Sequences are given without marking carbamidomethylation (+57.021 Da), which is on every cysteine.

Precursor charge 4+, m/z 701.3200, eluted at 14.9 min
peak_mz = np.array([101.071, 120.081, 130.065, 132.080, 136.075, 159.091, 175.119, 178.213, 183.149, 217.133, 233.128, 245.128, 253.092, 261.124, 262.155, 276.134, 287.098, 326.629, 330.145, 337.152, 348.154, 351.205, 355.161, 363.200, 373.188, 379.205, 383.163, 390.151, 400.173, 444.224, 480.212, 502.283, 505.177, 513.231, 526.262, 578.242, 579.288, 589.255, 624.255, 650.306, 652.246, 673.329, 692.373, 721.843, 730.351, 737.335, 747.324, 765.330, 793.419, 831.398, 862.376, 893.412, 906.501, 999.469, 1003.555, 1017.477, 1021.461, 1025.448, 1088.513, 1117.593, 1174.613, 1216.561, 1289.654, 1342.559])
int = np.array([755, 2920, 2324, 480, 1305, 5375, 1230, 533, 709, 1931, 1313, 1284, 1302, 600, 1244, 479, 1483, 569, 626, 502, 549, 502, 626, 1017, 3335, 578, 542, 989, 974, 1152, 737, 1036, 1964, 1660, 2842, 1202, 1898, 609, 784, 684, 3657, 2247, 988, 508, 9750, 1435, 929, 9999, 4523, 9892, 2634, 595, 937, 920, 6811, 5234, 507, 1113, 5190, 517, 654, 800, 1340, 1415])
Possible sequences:
  DHHDFLPYSTEPFQAWTGFYTSR: very high
Modified residues: none
Molecular formula: C131H172N32O38
Calculated monoisotopic mass: 2801.2510 Da
Mass error: -0.0 ppm
Backbone bonds with an ion: 18 of 22
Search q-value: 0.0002
Order taken from the database: D1-H2, S9-E11, P12-F13
Assignments:
  101.071 immonium Q
  120.081 immonium F
  136.075 immonium Y
  159.091 immonium W
  175.119 y1
  233.128 int. PY-CO
  245.128 y2-NH3
  253.092 b2
  261.124 int. PY
  262.155 y2
  276.134 int. FQ
  326.629 b5^2
  330.145 int. PYS-H2O
  348.154 int. PYS
  363.200 y3
  373.188 int. PFQ
  383.163 b6^2
  390.151 b3
  444.224 int. PFQA
  505.177 b4
  513.231 b8^2
  526.262 y4
  578.242 int. PYSTE
  624.255 a5
  652.246 b5
  673.329 y5
  721.843 y12-H2O^2
  730.351 y6
  737.335 a6
  747.324 b6-H2O
  765.330 b6
  831.398 y7
  862.376 b7
  893.412 b15^2
  999.469 y8-H2O
  1017.477 y8
  1025.448 b8
  1088.513 y9
  1216.561 y10
  1342.559 b11

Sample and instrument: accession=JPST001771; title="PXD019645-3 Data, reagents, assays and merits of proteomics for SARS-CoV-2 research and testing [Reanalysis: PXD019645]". Experimental condition: material: cells. The enzyme used for digestion was trypsin. Measured on Orbitrap Fusion Lumos.